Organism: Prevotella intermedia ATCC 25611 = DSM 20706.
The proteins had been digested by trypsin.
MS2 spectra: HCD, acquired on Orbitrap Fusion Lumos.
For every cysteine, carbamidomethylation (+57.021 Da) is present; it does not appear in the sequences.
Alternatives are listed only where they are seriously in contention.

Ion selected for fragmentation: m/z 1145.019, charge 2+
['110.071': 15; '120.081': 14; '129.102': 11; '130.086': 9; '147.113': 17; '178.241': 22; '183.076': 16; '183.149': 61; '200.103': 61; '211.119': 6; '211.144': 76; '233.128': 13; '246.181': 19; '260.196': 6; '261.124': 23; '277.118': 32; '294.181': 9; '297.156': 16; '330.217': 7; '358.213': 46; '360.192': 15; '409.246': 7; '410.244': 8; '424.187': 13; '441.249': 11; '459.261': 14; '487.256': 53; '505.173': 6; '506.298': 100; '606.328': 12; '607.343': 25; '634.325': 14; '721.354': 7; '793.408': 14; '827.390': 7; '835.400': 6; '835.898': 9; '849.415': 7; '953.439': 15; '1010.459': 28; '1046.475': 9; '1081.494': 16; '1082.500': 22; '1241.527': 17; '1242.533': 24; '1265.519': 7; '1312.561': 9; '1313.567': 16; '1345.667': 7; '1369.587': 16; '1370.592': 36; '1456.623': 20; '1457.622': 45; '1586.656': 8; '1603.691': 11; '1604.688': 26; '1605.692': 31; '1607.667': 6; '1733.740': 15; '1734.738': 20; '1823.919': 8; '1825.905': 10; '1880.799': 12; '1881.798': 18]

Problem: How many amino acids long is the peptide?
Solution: Residues: 21.

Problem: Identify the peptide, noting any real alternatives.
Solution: AQPLFEFSGACAGCGETPYVK
Conf.: very high
Could also be: none found

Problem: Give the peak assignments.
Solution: 120.081 (F immonium) | 129.102 (y1-18) | 130.086 (y1-17) | 147.113 (y1) | 183.076 (b2-17) | 200.103 (b2) | 246.181 (y2) | 297.156 (b3) | 358.213 (internal PLF) | 360.192 (internal PYV) | 409.246 (y3) | 410.244 (b4) | 424.187 (internal FEF) | 487.256 (internal PLFE) | 506.298 (y4) | 607.343 (y5) | 634.325 (internal PLFEF) | 721.354 (internal PLFEFS) | 793.408 (y7) | 953.439 (y8) | 1010.459 (y9) | 1081.494 (y10) | 1241.527 (y11) | 1242.533 (y11 isotope) | 1312.561 (y12) | 1369.587 (y13) | 1456.623 (y14) | 1586.656 (y15-17) | 1603.691 (y15) | 1880.799 (b18) | 1881.798 (b18 isotope)

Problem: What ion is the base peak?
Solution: m/z 506.298 is due to y4, that is, the last 4 residues (PYVK), charge 1+.